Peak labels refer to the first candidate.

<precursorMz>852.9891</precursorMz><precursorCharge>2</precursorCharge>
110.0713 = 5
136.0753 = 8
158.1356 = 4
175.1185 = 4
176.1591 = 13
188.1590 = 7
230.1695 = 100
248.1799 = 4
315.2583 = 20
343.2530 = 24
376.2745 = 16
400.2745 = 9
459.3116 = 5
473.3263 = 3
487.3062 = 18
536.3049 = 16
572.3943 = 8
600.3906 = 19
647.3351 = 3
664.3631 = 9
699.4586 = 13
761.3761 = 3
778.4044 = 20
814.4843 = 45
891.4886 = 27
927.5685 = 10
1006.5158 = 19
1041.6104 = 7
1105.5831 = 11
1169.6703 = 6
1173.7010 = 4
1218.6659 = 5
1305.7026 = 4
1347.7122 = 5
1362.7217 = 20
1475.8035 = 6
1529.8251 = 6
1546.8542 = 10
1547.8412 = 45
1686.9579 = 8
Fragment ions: 376.2745: y1 | 536.3049: y2 | 664.3631: y3 | 778.4044: y4 | 891.4886: y5 | 1006.5158: y6 | 1105.5831: y7 | 1218.6659: y8 | 1305.7026: y9 | 1362.7217: y10 | 343.2530: b1 | 400.2745: b2 | 487.3062: b3 | 600.3906: b4 | 699.4586: b5 | 814.4843: b6 | 927.5685: b7 | 1041.6104: b8 | 1169.6703: b9 | 647.3351: y3-NH3 | 761.3761: y4-NH3 | 315.2583: a1 | 459.3116: a3 | 572.3943: a4 | 230.1695: tag ion
Leading candidate: (tmt)-IGSLVDINQC(cam)K(tmt)
Certainty: 0.99
Monoisotopic mass: 1703.9646 Da
Intensity explained: 77%
Bond coverage: 10 of 10
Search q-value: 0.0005
Protein: Uncharacterized protein (NEMVEDRAFT_v1g200013, A7RP78)
Location: 106-116
Organism: Nematostella vectensis
Neutral mass: 1703.964 Da
Order not shown by the fragments: none

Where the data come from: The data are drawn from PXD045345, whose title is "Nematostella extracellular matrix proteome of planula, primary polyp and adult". The specimen is from Nematostella vectensis. Experimental condition: material: decellularized mesoglea (extracellular matrix). Proteins were digested with trypsin. Mass spectrometer used: Q Exactive.